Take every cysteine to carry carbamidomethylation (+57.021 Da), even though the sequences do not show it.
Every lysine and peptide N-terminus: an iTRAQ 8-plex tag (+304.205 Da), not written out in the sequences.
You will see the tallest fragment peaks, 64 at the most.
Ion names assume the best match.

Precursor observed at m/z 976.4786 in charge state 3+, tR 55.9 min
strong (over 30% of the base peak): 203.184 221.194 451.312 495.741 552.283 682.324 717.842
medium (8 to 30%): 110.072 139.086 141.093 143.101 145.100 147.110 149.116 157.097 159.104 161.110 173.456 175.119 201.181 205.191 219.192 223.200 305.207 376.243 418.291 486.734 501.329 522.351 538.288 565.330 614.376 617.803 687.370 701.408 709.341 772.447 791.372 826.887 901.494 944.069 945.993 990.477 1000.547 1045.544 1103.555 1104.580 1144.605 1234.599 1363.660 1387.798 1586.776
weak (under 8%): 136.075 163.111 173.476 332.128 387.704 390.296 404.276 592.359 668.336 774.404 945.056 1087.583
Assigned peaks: 110.072 Imm-H, 136.075 Imm-Y, 332.128 internal MEA, 376.243 b1, 387.704 b5++, 451.312 y1, 486.734 b7-H2O++, 495.741 b7++, 552.283 b8++, 614.376 y2, 617.803 b9++, 682.324 b10++, 687.370 b4, 701.408 y3, 717.842 b11++, 772.447 y4, 774.404 b5, 791.372 b12++, 826.887 b13++, 901.494 y5, 990.477 b7, 1000.547 y6, 1087.583 y7, 1103.555 b8, 1144.605 y8, 1234.599 b9, 1363.660 b10
Plausible peptides:
1) ASSHSTDLMEAM[Oxidation]AMGSVEASYK | medium, 80%
2) ASSHSTDLMEAMAM[Oxidation]GSVEASYK | very low, 5%
The site of the modification is ambiguous.
Protein match: Multifunctional fusion protein (PKM, A0A8D0Y5R0)
Protein positions: 1007-1028
Protein's organism: Sus scrofa

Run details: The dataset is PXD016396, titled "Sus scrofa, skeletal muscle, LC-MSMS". The sample originates from Sus scrofa domesticus. Sample details: run type: fraction series; strain: Duroc x Landrace x Large White crossbred; material: longissimus dorsi skeletal muscle; multiplexed diets: control (1.31% lysine), lysine deficiency (0.83% lysine), lysine rescue, pooled reference; fraction: 14. Proteins were proteolysed with trypsin. The peptide ions were fragmented by HCD; the mass spectrometer was Orbitrap Fusion.